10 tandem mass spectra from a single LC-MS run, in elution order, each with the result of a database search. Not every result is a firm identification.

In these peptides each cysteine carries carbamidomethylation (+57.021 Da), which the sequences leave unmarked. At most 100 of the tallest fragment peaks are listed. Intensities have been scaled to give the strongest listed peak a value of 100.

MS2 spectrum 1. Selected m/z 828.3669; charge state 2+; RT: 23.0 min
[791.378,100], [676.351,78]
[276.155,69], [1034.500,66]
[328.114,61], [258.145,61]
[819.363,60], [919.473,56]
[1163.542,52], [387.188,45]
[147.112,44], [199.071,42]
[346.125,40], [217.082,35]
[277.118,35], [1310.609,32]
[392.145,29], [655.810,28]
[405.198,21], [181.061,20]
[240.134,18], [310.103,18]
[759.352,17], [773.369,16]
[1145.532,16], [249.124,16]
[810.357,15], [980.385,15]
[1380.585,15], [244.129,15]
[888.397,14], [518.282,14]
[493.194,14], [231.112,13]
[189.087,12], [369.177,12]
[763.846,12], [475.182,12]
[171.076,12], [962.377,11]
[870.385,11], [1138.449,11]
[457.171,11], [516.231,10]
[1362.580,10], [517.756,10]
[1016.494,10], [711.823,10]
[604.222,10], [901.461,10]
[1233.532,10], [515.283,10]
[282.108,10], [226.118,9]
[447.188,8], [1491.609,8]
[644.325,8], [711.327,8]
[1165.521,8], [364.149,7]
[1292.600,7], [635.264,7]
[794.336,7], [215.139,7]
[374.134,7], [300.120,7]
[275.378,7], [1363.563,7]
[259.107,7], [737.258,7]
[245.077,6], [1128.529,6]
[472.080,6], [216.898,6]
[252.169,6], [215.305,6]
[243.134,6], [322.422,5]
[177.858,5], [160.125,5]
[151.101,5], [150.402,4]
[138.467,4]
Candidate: ESEFEDKN[Deamidated]GTLEEK
Est. probability: 99%
Error: -1.1 ppm | From protein: Uncharacterized protein (Fjoh_2068, A5FI74)
Explained peaks:
- y7, 791.378
- y6, 676.351
- y2, 276.155
- y9, 1034.500
- b3-H2O, 328.114
- y2-H2O, 258.145
- p-H2O++, 819.363
- y8, 919.473
- y10, 1163.542
- y3-H2O, 387.188
- y1, 147.112
- b2-H2O, 199.071
- b3, 346.125
- b2, 217.082
- int EF, 277.118
- y11, 1310.609
- int FED, 392.145
- y11++, 655.810
- y3, 405.198
- y7-H2O, 773.369
- y10-H2O, 1145.532
- int EF-CO, 249.124
- b8, 980.385
- b12, 1380.585
- int DK, 244.129
- y4, 518.282
- b4, 493.194
- a2, 189.087
- y13++, 763.846
- b4-H2O, 475.182
- b8-H2O, 962.377
- b10, 1138.449
- b12-H2O, 1362.580
- y9++, 517.756
- y9-H2O, 1016.494
- y12-NH3++, 711.823
- b5-H2O, 604.222
- y8-H2O, 901.461
- b11-H2O, 1233.532
- b13-H2O, 1491.609
- y12-H2O++, 711.327
- int SEF, 364.149
- y11-H2O, 1292.600
- int TL, 215.139
- int FED-H2O, 374.134
- b12-NH3, 1363.563
- int EF-H2O, 259.107
- b6, 737.258
- int ED, 245.077
- int LE, 243.134

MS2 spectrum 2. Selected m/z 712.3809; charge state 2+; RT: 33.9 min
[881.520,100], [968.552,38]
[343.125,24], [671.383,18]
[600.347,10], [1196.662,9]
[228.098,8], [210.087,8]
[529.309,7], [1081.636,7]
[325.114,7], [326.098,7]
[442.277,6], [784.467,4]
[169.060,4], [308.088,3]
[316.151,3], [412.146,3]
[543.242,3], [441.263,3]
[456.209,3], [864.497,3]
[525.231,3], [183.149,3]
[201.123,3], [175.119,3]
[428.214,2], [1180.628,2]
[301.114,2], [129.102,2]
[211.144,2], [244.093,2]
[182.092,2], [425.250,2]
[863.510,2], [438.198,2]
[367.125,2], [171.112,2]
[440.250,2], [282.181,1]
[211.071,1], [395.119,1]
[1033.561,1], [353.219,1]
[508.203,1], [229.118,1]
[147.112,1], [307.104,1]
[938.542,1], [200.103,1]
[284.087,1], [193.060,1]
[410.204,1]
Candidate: [Acetyl]-GQDLSPIAASPVAR
Est. probability: 65%
Explained peaks:
- y9, 881.520
- y10, 968.552
- b3, 343.125
- y7, 671.383
- y6, 600.347
- y12, 1196.662
- b2, 228.098
- b2-H2O, 210.087
- y5, 529.309
- y11, 1081.636
- b3-H2O, 325.114
- b3-NH3, 326.098
- y4, 442.277
- y8, 784.467
- int DLS, 316.151
- b5, 543.242
- y9++, 441.263
- b4, 456.209
- y9-NH3, 864.497
- b5-H2O, 525.231
- int PI-CO, 183.149
- int LS, 201.123
- y1, 175.119
- a4, 428.214
- int PI, 211.144
- int QD, 244.093
- y4-NH3, 425.250
- y9-H2O, 863.510
- b4-H2O, 438.198
- int VA, 171.112
- int PIAAS, 440.250
- int PIA, 282.181
- b2-NH3, 211.071
- int PIAA, 353.219
- int DL, 229.118
- a2, 200.103

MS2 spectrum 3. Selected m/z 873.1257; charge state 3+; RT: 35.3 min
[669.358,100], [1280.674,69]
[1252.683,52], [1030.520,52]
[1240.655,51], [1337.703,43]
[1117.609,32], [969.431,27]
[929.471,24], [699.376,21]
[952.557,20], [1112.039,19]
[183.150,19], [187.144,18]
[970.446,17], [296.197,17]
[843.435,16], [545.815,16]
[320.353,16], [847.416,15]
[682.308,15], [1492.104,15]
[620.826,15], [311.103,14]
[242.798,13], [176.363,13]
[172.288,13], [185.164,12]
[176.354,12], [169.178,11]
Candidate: EGNSILRPIHYPPITSE[Methyl]PENAIR
Est. probability: 40%
Explained peaks:
- y12++, 669.358
- b11, 1280.674
- a11, 1252.683
- y9, 1030.520
- y11, 1240.655
- y12, 1337.703
- b10, 1117.609
- y8, 929.471
- y6, 699.376
- y11++, 620.826

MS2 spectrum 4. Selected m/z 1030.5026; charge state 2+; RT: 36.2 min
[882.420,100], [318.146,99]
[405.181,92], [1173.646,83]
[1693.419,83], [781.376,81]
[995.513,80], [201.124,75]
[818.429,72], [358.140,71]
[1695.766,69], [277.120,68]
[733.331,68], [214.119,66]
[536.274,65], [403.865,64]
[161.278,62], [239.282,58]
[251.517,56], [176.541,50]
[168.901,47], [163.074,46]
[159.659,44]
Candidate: VNDQTYTLEITSGTIEM[Oxidation]K with an M+1 precursor
Est. probability: 90%
From protein: H+-transporting two-sector ATPase, delta/epsilon subunit (atpC, A5FLS0)
Explained peaks:
- y8, 882.420
- y3-H2O, 405.181
- y7, 781.376
- y9, 995.513
- y8-CH4SO, 818.429
- y2-NH3, 277.120
- b2, 214.119
- y4, 536.274

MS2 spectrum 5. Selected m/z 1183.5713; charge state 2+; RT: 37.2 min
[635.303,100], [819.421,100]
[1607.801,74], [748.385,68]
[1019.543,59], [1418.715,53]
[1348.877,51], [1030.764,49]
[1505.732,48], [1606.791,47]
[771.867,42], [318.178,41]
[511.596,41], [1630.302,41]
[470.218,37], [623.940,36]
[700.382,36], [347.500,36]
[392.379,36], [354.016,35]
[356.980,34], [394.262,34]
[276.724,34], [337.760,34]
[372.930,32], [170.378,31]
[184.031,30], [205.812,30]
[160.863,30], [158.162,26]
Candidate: GTSATDNITSGNDLSIALTTN[Deamidated]GNK
Est. probability: 85%
Error: +1.5 ppm | From protein: Uncharacterized protein (Fjoh_3246, A5FEV3)
Explained peaks:
- y6, 635.303
- y8, 819.421
- y16 isotope, 1607.801
- y7, 748.385
- y10, 1019.543
- y14, 1418.715
- y15, 1505.732
- y16, 1606.791
- y3, 318.178

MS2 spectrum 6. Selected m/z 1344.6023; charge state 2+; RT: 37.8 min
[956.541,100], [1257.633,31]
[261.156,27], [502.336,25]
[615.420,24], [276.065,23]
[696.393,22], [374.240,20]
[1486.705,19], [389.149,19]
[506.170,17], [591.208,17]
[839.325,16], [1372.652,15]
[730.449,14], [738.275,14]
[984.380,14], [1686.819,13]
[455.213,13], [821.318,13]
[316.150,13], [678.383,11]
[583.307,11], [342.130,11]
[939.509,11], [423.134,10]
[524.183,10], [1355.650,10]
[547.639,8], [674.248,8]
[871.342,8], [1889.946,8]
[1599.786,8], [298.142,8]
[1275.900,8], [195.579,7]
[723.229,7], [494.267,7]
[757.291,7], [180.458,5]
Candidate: SDICDFTYSINN[Deamidated]GEDPEDIKINK
Est. probability: 98%
Error: -0.3 ppm | From protein: YD repeat protein (Fjoh_0606, A5FMC0)
Explained peaks:
- y8, 956.541
- y11, 1257.633
- y2, 261.156
- y4, 502.336
- y5, 615.420
- int CD, 276.065
- int PEDIKI, 696.393
- y3, 374.240
- y13, 1486.705
- int DIC, 389.149
- b5, 591.208
- b7, 839.325
- y12, 1372.652
- y6, 730.449
- b6, 738.275
- b8-H2O, 984.380
- y15, 1686.819
- int PEDI, 455.213
- b7-H2O, 821.318
- b3, 316.150
- int PEDIK, 583.307
- int EDP, 342.130
- y8-NH3, 939.509
- int CDF, 423.134
- int CDFT, 524.183
- y14, 1599.786
- b3-H2O, 298.142

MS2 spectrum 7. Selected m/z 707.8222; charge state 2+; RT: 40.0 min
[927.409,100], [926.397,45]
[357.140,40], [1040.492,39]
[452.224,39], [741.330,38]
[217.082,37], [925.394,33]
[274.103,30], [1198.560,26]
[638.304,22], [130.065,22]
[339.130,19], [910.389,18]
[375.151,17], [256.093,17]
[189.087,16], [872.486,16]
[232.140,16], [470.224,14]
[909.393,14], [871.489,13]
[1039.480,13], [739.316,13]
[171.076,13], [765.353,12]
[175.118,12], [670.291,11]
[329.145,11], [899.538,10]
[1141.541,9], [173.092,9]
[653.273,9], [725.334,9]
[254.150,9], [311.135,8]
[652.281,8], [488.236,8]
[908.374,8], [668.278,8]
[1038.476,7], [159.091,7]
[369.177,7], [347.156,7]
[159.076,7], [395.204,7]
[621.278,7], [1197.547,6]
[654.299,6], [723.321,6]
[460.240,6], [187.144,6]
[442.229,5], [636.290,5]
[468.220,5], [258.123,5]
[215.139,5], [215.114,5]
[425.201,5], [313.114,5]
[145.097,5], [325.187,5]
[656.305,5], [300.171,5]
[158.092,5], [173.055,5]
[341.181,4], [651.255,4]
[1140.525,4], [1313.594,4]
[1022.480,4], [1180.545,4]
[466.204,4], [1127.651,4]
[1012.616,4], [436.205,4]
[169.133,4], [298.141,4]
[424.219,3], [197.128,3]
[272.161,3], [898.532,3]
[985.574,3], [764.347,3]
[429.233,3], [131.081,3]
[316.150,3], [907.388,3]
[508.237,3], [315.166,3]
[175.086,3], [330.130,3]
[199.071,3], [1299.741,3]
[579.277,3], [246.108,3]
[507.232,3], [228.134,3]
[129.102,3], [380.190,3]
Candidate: TDGTLWAW[Dioxidation]GYGR
Est. probability: 80%
Explained peaks:
- y7, 927.409
- b4-H2O, 357.140
- y8, 1040.492
- y4, 452.224
- y6, 741.330
- b2, 217.082
- b3, 274.103
- y10, 1198.560
- y7-NH3, 910.389
- b4, 375.151
- b3-H2O, 256.093
- a2, 189.087
- y2, 232.140
- b5-H2O, 470.224
- y1, 175.118
- y5, 670.291
- y9, 1141.541
- y5-NH3, 653.273
- int GTL-H2O, 254.150
- b5, 488.236
- immonium W, 159.091
- a4, 347.156
- int GT, 159.076
- y3, 395.204
- a5, 460.240
- int TL-CO, 187.144
- int WA, 258.123
- int TL, 215.139
- y2-NH3, 215.114
- b6-H2O, 656.305
- int LW, 300.171
- y1-NH3, 158.092
- int DG, 173.055
- y11, 1313.594
- y10-H2O, 1180.545
- int TL-H2O, 197.128
- int GTL, 272.161
- int GT-CO, 131.081
- b2-H2O, 199.071
- a3, 246.108

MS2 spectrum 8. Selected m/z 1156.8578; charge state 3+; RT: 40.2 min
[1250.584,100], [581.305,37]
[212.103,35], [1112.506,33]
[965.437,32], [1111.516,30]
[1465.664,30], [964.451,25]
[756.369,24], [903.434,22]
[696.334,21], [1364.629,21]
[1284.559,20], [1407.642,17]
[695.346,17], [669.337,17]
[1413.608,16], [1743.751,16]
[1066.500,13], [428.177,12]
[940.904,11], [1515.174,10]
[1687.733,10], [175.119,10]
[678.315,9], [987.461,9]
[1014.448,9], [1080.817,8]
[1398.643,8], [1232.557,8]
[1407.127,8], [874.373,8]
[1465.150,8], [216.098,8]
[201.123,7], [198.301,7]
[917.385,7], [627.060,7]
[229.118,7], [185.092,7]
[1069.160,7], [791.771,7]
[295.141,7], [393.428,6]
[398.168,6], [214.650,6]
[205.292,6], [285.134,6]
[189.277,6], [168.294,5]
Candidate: IDPNTDAENSTLAVFHGSSVEGDFPGDN[Deamidated]SVGYR
Est. probability: 85%
Error: +3.6 ppm | From protein: YD repeat protein (Fjoh_0606, A5FMC0)
Explained peaks:
- y5, 581.305
- y10, 1112.506
- y9, 965.437
- y6, 696.334
- y12, 1284.559
- y13, 1413.608
- y17, 1743.751
- int DPNT, 428.177
- y18++, 940.904
- y29++, 1515.174
- y1, 175.119
- y6-H2O, 678.315
- y19++, 1014.448
- y31+++, 1080.817
- y27-NH3++, 1398.643
- y27++, 1407.127
- a2, 201.123
- b2, 229.118

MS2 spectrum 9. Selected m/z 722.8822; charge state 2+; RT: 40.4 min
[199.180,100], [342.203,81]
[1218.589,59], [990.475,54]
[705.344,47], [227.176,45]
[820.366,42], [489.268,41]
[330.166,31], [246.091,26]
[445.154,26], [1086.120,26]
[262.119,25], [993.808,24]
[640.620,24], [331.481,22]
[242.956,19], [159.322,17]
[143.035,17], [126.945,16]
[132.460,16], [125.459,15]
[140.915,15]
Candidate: LIDLGIDTDGLN[Deamidated]GK
Est. probability: 75%
Explained peaks:
- a2, 199.180
- b3, 342.203
- y12, 1218.589
- y10, 990.475
- y7, 705.344
- b2, 227.176
- y8, 820.366
- y5, 489.268
- int IDT, 330.166

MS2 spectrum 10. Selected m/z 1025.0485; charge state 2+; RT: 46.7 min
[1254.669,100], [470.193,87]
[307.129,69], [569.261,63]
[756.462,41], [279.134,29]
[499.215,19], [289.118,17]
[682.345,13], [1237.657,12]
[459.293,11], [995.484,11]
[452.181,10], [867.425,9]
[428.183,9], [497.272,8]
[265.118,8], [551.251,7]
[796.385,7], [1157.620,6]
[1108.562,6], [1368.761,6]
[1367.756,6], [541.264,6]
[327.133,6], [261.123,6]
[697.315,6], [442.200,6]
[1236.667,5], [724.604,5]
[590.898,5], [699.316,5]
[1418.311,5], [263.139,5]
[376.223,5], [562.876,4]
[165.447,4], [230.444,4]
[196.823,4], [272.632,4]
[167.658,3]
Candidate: [Acetyl]-TYYVLLPGGSAEPTVAQIK
Est. probability: 40%
Explained peaks:
- y13, 1254.669
- b3, 470.193
- b2, 307.129
- b4, 569.261
- y7, 756.462
- a2, 279.134
- int PGGSAE, 499.215
- b2-H2O, 289.118
- b5, 682.345
- y4, 459.293
- b3-H2O, 452.181
- int PTVAQ, 497.272
- b4-H2O, 551.251
- y12, 1157.620
- y14 isotope, 1368.761
- y14, 1367.756
- a4, 541.264
- int YY, 327.133
- a3, 442.200
- y13-H2O, 1236.667
- int YV, 263.139
- int YVL, 376.223

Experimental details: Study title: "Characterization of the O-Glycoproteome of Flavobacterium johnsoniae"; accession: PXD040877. Taxonomy: Flavobacterium johnsoniae UW101. Conditions of this sample: strain: UW101; extract: SDS-PAGE gel bands, trypsin digest. The proteins had been digested by trypsin. The data come from Orbitrap Fusion Lumos.